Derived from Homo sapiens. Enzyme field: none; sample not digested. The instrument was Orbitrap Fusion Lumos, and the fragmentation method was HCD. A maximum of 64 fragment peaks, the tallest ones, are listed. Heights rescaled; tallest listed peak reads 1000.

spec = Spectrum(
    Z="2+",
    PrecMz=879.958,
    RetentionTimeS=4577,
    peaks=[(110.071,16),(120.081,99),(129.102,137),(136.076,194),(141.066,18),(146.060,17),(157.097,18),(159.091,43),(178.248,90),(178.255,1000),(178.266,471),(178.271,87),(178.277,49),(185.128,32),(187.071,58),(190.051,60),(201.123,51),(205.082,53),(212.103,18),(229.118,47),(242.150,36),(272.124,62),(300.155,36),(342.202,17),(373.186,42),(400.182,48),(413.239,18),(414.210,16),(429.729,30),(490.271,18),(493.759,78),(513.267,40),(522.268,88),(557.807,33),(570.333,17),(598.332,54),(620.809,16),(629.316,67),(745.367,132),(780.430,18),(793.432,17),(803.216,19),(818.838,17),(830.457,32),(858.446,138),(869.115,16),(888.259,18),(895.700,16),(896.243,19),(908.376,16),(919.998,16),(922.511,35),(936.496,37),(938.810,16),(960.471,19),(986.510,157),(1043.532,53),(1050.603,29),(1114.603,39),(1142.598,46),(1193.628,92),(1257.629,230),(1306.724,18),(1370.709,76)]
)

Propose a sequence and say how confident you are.
* ADARALM(ox)LQGVDLLADA (high)

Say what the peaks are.
205.082 y(2)+ | 187.071 b(2)+ | 414.210 b(4)+ | 598.332 b(6)+ | 745.367 b(7)+ | 858.446 b(8)+ | 429.729 b(8)++ | 986.510 b(9)+ | 493.759 b(9)++ | 1043.532 b(10)+ | 522.268 b(10)++ | 1142.598 b(11)+ | 1257.629 b(12)+ | 629.316 b(12)++ | 1370.709 b(13)+ | 922.511 b(9)-CH4SO+ | 513.267 b(10)-H2O++ | 1193.628 b(12)-CH4SO+ | 620.809 b(12)-NH3++ | 570.333 a(6)+ | 830.457 a(8)+ | 1114.603 a(11)+ | 272.124 int GVD | 300.155 int LAD | 342.202 int DLL | 400.182 int QGVD | 413.239 int DLLA

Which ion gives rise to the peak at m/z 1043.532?
m/z 1043.532 is assigned as b(10)+, that is, the first 10 residues (ADARALMLQG), charge 1+.